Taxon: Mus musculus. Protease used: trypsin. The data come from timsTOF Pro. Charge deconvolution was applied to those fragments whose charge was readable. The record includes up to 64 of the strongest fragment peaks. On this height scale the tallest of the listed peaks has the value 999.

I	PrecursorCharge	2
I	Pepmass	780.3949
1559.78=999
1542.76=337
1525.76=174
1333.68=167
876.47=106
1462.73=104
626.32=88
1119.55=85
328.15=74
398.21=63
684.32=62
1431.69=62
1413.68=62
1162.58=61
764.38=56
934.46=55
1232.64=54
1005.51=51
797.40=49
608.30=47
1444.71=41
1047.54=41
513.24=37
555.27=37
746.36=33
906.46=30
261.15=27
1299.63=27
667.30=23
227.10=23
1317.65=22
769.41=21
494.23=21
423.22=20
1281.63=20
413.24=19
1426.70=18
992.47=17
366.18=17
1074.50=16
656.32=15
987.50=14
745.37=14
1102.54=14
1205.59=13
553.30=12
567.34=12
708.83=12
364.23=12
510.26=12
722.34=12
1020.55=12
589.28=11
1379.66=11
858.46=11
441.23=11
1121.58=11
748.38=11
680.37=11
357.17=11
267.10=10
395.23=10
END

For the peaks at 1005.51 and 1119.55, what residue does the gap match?
Observed difference: 114.04. Matching residue: asparagine (N). Residue mass: 114.04.

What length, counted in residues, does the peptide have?
Its length is 13 residues.

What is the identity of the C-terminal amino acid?
Residue: lysine (K).

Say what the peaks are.
m/z 261.15: y2 +NK
m/z 398.21: y3 +H
m/z 513.24: y4 +D
m/z 626.32: y5 +L
m/z 876.47: y7 +LH
m/z 1005.51: y8 +E
m/z 1119.55: y9 +N
m/z 1232.64: y10 +L
m/z 1333.68: y11 +T
m/z 1462.73: y12 +E
m/z 227.10: b2 +PE
m/z 328.15: b3 +T
m/z 441.23: b4 +L
m/z 555.27: b5 +N
m/z 684.32: b6 +E
m/z 797.40: b7 +L
m/z 934.46: b8 +H
m/z 1047.54: b9 +L
m/z 1162.58: b10 +D
m/z 1299.63: b11 +H
m/z 1413.68: b12 +N
m/z 745.37: y6-H2O
m/z 746.36: y6-NH3
m/z 858.46: y7-H2O
m/z 987.50: y8-H2O
m/z 1102.54: y9-NH3
m/z 1444.71: y12-H2O
m/z 423.22: b4-H2O
m/z 667.30: b6-NH3
m/z 1281.63: b11-H2O
m/z 413.24: a4
m/z 656.32: a6
m/z 769.41: a7
m/z 906.46: a8
m/z 1559.78: prec
m/z 357.17: internal-LNE
m/z 366.18: internal-HLD
m/z 494.23: internal-NELH

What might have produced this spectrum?
PETLNELHLDHNK
Confidence in the match: almost certain